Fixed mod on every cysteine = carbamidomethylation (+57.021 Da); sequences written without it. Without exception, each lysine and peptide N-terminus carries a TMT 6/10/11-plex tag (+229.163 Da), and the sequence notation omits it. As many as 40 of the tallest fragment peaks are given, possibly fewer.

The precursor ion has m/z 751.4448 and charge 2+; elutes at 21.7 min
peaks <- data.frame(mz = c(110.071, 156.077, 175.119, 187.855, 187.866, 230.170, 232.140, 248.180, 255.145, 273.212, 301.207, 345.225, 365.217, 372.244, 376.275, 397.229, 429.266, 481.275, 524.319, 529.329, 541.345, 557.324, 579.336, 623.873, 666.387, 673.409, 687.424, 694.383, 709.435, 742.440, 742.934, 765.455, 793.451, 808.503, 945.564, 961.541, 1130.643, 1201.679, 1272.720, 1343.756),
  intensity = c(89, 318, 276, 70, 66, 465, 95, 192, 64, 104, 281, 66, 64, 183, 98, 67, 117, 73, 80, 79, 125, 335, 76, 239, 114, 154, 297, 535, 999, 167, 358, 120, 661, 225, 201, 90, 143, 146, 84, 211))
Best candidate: AAGQHVPAPVLGR [confident, 99%]
PTMs: only the fixed ones
Mass error: +1.5 ppm
Explained intensity: 78%
Bonds covered: 10 of 12
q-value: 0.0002
Protein: C4-type zinc ribbon domain-containing protein (DQK91_07110, A0A6P1ZM74)
Protein positions: 169-181
Organism: Oceanidesulfovibrio marinus
Order not shown by the fragments: P7-A8, P9-V10
Peak annotations:
110.071 → immonium H
175.119 → y1+
230.170 → cleaved tag
232.140 → y2+
273.212 → a1+
301.207 → b1+
345.225 → y3+
365.217 → internal VPAP
372.244 → b2+
397.229 → b6++
429.266 → b3+
481.275 → b8++
524.319 → y5-NH3+
529.329 → a4+
541.345 → y5+
557.324 → b4+
579.336 → b10++
666.387 → a5+
694.383 → b5+
709.435 → y7+
742.440 → precursor-H2O++
742.934 → precursor-NH3++
765.455 → a6+
793.451 → b6+
808.503 → y8+
945.564 → y9+
961.541 → b8+
1130.643 → y11+
1201.679 → y12+

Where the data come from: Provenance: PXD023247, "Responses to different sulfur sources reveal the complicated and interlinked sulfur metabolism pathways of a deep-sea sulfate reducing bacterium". The sample was prepared from Oceanidesulfovibrio marinus. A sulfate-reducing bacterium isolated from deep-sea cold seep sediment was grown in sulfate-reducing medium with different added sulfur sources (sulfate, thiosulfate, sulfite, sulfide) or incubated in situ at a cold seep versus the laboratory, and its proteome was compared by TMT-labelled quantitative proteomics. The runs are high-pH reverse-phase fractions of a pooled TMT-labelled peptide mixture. The sample: run type: fraction series; strain: CS1; material: cells. Digestion enzyme: trypsin. MS/MS on Q Exactive Plus, fragmentation by HCD.